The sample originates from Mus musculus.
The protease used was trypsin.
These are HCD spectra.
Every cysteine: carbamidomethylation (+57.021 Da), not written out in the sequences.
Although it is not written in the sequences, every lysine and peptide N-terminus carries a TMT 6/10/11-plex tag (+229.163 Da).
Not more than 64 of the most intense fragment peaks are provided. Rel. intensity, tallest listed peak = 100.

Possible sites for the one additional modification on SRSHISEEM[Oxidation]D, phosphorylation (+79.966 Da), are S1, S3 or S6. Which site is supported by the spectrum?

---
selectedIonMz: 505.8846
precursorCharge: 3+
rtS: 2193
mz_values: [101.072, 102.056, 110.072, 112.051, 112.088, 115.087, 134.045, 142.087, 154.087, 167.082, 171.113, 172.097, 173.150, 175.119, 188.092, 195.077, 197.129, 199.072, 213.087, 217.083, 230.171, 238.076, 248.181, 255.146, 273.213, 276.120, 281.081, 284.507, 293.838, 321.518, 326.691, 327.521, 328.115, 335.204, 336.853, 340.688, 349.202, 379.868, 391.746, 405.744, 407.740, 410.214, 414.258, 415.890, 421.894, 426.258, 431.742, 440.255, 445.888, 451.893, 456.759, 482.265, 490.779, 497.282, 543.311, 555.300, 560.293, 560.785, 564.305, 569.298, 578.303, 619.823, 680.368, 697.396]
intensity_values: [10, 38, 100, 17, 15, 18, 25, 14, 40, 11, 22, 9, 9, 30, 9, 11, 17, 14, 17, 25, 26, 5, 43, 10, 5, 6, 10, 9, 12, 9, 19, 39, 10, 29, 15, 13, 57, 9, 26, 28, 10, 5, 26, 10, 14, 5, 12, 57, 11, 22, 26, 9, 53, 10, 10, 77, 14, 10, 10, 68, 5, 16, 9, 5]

It sits on S6: SRSHIS[Phospho]EEM[Oxidation]D. b4++ at 349.202, b5++ at 405.744 and b4+ at 697.396 will fit S6 but will not fit S3. Ion(s) b4++ at 349.202, b5++ at 405.744 and b4+ at 697.396: match for S6, no match for S1.

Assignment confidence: 99%
Fragment ions: immonium E = 102.056, immonium H = 110.072, immonium R-NH3 = 112.088, y1+ = 134.045, y2-CH4SO+ = 217.083, tag ion = 230.171, y2+ = 281.081, b4-NH3++ = 340.688, b4++ = 349.202, b5++ = 405.744, b6-H3PO4++ = 440.255, b3-NH3+ = 543.311, b8-H3PO4++ = 569.298, b4-NH3+ = 680.368, b4+ = 697.396